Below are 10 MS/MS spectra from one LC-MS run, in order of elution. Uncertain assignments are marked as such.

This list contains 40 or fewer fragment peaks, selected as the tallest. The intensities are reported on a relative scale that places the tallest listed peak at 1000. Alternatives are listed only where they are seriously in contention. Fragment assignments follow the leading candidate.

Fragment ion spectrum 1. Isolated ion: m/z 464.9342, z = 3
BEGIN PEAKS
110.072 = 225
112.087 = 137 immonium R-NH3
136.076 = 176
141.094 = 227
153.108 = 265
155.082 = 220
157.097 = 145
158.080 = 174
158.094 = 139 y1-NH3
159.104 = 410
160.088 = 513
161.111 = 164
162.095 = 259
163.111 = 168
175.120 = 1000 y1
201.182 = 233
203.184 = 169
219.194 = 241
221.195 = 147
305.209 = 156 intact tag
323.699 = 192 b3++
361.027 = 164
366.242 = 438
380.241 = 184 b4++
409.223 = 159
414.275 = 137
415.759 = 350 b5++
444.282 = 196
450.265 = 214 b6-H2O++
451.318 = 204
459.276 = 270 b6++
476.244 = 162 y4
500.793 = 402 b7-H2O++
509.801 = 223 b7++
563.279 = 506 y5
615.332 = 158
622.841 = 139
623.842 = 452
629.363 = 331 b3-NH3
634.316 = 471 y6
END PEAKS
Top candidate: (itraq8)-RANIASTAER
Assignment confidence: secure, 99%

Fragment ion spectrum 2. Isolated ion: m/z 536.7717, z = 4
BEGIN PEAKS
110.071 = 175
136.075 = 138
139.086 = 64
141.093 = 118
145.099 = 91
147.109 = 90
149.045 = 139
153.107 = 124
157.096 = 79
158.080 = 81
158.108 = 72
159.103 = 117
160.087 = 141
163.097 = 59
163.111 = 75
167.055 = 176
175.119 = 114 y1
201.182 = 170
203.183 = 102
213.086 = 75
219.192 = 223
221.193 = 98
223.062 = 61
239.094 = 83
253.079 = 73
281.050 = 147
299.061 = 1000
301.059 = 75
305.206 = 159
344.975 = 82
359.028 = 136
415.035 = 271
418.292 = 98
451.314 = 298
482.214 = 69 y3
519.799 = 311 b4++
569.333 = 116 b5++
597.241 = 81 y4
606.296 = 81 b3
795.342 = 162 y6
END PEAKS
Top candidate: (itraq8)-EGDK(itraq8)VPDPTN(deam)C(cam)FR
Assignment confidence: probable, 90%

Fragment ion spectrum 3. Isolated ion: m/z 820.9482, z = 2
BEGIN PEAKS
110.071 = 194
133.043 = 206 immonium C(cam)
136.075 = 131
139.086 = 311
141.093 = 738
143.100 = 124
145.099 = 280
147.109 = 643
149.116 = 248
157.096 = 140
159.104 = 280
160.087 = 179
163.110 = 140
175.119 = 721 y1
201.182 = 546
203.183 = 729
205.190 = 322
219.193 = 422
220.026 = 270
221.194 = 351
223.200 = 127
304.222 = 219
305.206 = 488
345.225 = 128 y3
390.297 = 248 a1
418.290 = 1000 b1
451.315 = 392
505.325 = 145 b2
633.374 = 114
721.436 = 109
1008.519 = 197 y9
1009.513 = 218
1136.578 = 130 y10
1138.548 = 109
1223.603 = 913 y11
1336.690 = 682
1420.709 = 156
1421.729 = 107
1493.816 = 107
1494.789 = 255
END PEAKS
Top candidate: (itraq8)-ISQSTTTC(cam)LAVR
Assignment confidence: favoured, 80%

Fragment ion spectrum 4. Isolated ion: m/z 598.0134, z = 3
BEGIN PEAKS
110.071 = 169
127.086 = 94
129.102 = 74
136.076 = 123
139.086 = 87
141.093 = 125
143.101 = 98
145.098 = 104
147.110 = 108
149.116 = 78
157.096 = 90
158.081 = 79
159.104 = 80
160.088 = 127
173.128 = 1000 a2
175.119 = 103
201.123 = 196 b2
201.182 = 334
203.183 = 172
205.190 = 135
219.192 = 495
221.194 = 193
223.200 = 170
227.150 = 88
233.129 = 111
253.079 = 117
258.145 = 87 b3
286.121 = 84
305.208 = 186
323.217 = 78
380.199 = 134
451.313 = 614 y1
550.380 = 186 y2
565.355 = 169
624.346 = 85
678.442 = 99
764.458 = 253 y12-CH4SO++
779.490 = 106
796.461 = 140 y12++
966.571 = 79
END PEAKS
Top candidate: SIGVVRPDGITM(ox)VK(itraq8)
Assignment confidence: uncertain, 40%
Competing matches: SIGVVRP(ox)DGITMVK(itraq8) (outside chance, 10%)

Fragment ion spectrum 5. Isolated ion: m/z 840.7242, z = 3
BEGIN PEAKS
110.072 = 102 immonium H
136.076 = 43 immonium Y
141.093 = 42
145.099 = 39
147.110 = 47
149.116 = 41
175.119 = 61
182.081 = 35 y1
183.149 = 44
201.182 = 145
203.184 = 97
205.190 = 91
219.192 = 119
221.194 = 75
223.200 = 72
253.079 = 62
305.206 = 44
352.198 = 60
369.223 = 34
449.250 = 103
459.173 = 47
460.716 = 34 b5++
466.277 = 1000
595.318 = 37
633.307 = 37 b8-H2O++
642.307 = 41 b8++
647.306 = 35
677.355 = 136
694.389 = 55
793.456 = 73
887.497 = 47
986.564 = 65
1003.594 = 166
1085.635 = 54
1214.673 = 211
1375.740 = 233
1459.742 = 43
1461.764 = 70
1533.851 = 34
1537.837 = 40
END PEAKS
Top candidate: (itraq8)-NDRDDYVTIHYENVQDGY
Assignment confidence: uncertain, 60%

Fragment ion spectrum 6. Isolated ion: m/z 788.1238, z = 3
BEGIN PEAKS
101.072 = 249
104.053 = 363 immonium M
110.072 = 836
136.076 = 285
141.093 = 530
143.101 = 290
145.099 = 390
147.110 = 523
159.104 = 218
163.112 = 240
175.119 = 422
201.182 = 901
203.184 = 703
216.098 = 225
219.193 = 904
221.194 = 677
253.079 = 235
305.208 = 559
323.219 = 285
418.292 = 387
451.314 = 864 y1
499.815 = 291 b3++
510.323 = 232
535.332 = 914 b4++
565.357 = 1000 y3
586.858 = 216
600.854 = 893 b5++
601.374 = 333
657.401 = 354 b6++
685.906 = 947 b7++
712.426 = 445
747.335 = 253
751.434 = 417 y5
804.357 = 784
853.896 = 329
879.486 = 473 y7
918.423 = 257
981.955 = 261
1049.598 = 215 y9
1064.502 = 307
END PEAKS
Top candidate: (itraq8)-K(itraq8)NFAMLGIGAGEGGK(itraq8)
Assignment confidence: secure, 99%

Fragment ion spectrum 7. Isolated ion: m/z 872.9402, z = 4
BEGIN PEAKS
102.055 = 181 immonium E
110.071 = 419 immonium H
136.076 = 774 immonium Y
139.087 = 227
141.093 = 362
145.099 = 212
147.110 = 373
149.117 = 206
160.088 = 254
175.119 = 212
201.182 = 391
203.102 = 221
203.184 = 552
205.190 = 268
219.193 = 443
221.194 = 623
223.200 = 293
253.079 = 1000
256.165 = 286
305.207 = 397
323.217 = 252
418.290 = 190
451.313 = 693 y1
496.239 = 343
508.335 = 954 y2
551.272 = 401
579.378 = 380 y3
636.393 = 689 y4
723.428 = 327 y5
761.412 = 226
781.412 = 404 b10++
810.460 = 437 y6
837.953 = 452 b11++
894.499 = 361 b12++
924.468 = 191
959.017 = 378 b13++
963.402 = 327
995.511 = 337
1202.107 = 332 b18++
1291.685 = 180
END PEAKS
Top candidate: LEK(itraq8)EIETYHNLLEGGQEDFESSGAGK(itraq8)
Assignment confidence: probable, 90%

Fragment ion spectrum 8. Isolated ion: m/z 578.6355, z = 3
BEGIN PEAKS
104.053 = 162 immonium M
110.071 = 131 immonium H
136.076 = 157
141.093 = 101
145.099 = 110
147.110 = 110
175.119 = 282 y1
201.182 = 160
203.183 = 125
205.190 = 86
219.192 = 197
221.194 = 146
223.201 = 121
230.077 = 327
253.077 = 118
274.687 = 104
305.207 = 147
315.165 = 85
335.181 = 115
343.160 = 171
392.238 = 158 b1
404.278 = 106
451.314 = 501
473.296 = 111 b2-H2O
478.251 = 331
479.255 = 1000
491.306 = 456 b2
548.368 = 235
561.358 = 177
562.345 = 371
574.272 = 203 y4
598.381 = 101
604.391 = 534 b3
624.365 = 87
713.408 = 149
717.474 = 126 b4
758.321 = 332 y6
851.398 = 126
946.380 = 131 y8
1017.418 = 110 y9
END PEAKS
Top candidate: (itraq8)-SVILAGMS(-h2o)DFHDR
Assignment confidence: uncertain, 60%
Competing matches: (itraq8)-SVILAGMSD(-h2o)FHDR (outside chance, 30%)

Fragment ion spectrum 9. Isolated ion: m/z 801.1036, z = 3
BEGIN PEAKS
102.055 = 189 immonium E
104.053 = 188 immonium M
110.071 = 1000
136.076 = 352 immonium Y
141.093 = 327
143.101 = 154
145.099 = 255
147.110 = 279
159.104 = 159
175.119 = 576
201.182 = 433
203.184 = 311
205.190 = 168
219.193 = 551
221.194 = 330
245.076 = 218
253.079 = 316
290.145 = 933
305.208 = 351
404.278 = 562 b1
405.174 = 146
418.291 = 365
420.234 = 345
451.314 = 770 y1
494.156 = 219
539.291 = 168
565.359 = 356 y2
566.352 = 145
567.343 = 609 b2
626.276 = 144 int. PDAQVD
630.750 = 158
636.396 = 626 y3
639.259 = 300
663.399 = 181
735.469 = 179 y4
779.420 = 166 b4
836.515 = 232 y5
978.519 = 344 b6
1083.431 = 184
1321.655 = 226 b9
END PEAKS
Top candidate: (itraq8)-VYPDAQVDEMLTVANK(itraq8)
Assignment confidence: secure, 99%

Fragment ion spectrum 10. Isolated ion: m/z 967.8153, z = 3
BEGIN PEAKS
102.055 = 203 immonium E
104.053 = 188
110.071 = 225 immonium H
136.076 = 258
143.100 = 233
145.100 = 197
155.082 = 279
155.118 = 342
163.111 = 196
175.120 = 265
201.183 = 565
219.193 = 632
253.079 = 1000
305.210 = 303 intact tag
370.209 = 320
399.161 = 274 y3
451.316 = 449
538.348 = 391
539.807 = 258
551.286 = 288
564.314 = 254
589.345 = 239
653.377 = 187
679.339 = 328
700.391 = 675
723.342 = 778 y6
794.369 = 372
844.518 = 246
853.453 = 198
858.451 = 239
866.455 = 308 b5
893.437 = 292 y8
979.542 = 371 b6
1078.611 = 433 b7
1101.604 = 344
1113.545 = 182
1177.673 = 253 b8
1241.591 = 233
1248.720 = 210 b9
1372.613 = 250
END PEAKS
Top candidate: (itraq8)-GLEFDLVVAVTDGDADSAVPNLHEN
Assignment confidence: probable, 90%

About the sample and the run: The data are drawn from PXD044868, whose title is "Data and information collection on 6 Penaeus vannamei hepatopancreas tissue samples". Sample from Penaeus vannamei. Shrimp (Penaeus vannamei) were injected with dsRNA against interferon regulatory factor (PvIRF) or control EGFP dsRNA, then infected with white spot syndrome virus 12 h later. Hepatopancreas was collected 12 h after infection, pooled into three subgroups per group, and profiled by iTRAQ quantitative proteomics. Experimental condition: material: hepatopancreas; treatment: white spot syndrome virus infection; time: 12 h post infection. The sample was digested using trypsin. Spectra were acquired on Q Exactive HF.